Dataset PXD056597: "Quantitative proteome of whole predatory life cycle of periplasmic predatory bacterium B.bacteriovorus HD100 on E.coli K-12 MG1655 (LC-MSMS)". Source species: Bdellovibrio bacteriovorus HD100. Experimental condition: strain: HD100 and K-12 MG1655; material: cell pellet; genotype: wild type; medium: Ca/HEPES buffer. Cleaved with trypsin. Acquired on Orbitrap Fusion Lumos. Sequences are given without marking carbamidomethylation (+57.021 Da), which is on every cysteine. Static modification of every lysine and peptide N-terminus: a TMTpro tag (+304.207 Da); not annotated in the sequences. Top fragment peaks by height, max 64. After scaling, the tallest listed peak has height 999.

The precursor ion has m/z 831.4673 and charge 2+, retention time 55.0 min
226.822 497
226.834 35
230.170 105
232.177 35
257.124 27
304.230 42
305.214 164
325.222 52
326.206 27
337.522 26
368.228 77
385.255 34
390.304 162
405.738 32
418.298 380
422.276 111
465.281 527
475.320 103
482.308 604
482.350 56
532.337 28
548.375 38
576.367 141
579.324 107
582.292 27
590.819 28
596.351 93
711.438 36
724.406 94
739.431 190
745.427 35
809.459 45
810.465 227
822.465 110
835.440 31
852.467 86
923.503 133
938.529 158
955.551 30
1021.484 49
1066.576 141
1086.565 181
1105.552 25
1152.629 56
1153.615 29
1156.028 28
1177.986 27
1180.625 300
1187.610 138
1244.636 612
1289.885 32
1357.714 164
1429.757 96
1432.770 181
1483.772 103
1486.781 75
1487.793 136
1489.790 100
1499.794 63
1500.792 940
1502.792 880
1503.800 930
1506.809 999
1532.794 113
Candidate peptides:
1) LGTYAQQNPPIR (confidence 99%)
PTMs: only the fixed ones
Formula: C68[13C]7H121N19[15N]2O21
Theoretical neutral mass: 1660.9221 Da
Precursor error: -1.3 ppm
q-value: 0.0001
Order taken from the database: P10-R12
Fragment matches: 257.124 int QQ | 305.214 intact tag | 368.228 y3-NH3 | 385.255 y3 | 390.304 a1 | 418.298 b1 | 465.281 y4-NH3 | 475.320 b2 | 482.308 y4 | 548.375 a3 | 576.367 b3 | 579.324 y5-NH3 | 596.351 y5 | 711.438 a4 | 724.406 y6 | 739.431 b4 | 810.465 b5 | 822.465 p-H2O++ | 835.440 y7-NH3 | 852.467 y7 | 923.503 y8 | 938.529 b6 | 1066.576 b7 | 1086.565 y9 | 1152.629 a8 | 1180.625 b8 | 1187.610 y10 | 1244.636 y11 | 1357.714 b10-NH3